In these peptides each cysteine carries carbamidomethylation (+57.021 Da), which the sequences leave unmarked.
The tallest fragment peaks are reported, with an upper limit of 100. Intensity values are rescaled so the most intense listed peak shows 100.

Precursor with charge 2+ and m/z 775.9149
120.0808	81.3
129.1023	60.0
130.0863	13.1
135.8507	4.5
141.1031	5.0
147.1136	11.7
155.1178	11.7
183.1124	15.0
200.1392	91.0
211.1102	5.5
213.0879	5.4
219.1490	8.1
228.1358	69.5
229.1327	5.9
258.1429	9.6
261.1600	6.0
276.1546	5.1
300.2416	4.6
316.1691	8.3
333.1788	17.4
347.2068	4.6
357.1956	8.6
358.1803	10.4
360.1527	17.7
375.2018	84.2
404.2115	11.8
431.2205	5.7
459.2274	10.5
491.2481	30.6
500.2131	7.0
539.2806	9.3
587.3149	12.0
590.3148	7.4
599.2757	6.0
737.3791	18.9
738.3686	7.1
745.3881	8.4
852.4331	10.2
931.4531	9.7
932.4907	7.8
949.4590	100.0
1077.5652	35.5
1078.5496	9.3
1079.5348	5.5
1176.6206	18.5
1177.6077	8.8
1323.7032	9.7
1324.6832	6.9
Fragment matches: {"120.0808": "Imm-F", "129.1023": "y1-H2O", "130.0863": "y1-NH3", "147.1136": "y1", "200.1392": "a2", "211.1102": "b2-NH3", "213.0879": "int(PD)", "228.1358": "b2", "258.1429": "y2-H2O", "261.1600": "int(LF)", "276.1546": "y2", "333.1788": "y3", "347.2068": "a3", "357.1956": "b3-H2O", "358.1803": "b3-NH3", "360.1527": "int(PDF)", "375.2018": "b3", "404.2115": "y4", "491.2481": "y5", "539.2806": "y10 2+", "590.3148": "y6", "737.3791": "y7", "931.4531": "y9-H2O", "949.4590": "y9", "1077.5652": "y10", "1176.6206": "y11", "1323.7032": "y12"}
Peptide candidates:
- NLFVKPDFVSAGEK	99%
PTMs: none | Calculated mass: 1549.8140 Da | Precursor error: +0.8 ppm | Explained intensity: 82% | Backbone bonds with an ion: 11 of 13 | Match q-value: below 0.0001 | Protein's organism: Streptococcus pneumoniae | Measured neutral mass: 1549.815 Da

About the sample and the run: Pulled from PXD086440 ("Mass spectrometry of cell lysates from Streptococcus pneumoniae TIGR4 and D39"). Species in the dataset: Streptococcus pneumoniae TIGR4 and Streptococcus pneumoniae D39. The sample: strain: D39; genotype: wild type; material: cell lysate; extract: size-exclusion fractions 4-5, >10 kDa, SDS-PAGE band. The proteins were cleaved with trypsin. Run on Q Exactive HF.